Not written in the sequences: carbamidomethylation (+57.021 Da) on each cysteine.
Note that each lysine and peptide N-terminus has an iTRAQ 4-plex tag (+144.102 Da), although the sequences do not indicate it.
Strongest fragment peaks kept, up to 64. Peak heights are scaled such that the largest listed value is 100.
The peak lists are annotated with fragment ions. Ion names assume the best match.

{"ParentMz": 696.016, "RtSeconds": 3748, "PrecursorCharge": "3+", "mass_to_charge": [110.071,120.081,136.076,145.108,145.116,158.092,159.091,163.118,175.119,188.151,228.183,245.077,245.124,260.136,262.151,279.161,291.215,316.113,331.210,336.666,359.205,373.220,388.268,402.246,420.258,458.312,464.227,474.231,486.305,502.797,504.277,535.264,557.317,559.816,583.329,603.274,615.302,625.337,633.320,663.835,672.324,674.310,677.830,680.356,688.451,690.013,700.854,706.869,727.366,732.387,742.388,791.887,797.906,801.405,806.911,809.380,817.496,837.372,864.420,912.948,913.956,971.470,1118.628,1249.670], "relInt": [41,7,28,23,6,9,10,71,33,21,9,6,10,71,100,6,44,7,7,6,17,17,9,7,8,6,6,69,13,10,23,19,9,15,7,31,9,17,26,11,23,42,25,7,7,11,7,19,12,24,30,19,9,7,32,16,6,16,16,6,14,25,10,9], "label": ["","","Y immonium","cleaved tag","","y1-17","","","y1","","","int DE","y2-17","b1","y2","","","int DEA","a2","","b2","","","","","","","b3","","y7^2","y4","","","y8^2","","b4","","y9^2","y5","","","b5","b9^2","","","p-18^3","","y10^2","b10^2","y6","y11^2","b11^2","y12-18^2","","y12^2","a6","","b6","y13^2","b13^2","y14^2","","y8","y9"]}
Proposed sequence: DVDEAYMNKVELESR (99%)
Modified residues: only the fixed ones; Intensity explained: 66%; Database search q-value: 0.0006; Protein match: Keratin, type II cytoskeletal 8 (KRT8, P05787); Residues: 199-213; Precursor neutral mass: 2085.026 Da

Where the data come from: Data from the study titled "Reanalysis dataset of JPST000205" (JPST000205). This sample is of Homo sapiens origin. Experimental condition: strain: HCT116; material: cells; health: colorectal cancer; itraq mix: metastatic clone (116, 117) vs non-metastatic parent clone (114, 115). Enzyme: trypsin. The experiment used LTQ Orbitrap Velos as its mass spectrometer.